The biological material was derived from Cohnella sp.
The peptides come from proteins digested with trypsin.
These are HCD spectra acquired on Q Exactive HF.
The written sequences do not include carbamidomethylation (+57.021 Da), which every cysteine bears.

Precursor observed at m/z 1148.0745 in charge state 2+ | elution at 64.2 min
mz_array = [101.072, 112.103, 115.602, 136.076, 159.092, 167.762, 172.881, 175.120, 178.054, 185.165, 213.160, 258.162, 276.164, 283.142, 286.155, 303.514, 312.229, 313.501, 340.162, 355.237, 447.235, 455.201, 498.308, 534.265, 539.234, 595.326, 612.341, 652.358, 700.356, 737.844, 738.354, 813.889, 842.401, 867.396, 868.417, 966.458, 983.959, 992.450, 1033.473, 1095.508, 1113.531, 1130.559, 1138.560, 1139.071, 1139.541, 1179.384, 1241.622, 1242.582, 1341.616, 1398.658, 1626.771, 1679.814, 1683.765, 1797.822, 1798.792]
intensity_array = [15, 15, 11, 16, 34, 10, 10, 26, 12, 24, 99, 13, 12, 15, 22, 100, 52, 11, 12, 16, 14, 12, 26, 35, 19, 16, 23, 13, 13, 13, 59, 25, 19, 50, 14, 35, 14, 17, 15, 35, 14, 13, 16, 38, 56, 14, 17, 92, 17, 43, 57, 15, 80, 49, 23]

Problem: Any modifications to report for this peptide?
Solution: No reportable modification.

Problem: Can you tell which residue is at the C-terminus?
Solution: Arginine [R].

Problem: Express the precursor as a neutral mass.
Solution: 2294.134 Da, found by subtracting 1.00728 from the m/z and multiplying the difference by 2.

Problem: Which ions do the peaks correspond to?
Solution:
159.09 → immonium W
175.12 → y1
185.17 → a2
213.16 → b2
258.16 → int. VW-CO
276.16 → y2
286.16 → int. VW
312.23 → b3
447.24 → y4
455.20 → int. WNGP
498.31 → b4
534.27 → y5
595.33 → b5-NH3
612.34 → b5
652.36 → b6-NH3
738.35 → y7
813.89 → y15++
842.40 → y16++
867.40 → y8
966.46 → y9
983.96 → y18-NH3++
992.45 → y18++
1033.47 → y19-NH3++
1095.51 → y10
1139.07 → prec-H2O++
1139.54 → prec-NH3++
1242.58 → y11
1398.66 → y13
1626.77 → y15
1683.77 → y16
1797.82 → y17

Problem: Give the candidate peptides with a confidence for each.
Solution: LVVWNGPMGVFEVEGFSNGTR
Reliability: confident, 99%

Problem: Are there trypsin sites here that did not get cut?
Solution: Zero.